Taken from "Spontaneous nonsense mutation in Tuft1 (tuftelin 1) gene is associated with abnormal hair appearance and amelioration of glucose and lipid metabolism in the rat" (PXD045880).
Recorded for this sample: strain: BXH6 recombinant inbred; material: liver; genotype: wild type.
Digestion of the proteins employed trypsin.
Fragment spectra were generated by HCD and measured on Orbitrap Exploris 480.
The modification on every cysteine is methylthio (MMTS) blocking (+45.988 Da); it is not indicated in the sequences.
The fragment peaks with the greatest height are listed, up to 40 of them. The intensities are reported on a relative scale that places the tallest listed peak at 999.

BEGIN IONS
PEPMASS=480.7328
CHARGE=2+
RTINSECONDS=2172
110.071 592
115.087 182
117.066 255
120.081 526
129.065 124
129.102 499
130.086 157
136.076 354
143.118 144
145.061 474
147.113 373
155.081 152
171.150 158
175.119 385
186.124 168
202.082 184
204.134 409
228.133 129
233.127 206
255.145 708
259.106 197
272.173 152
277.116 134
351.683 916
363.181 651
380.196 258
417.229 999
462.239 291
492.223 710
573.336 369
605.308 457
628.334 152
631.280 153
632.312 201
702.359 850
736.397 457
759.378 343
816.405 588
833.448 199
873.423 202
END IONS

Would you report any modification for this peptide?
Negative.

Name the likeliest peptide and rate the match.
1. SGGGPLEGMR	0.99

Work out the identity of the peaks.
117.066,a2
145.061,b2
155.081,internal-GP
175.119,y1
202.082,b3
259.106,b4
351.683,y6^2
363.181,y3
380.196,y7^2
492.223,y4
605.308,y5
702.359,y6
759.378,y7
816.405,y8
873.423,y9

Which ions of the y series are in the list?
y1, y3, y4, y5, y6, y7, y8 and y9.

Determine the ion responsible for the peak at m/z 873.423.
The ion y9 gives the peak at m/z 873.423; it corresponds to the last 9 residues (GGGPLEGMR), charge 1+.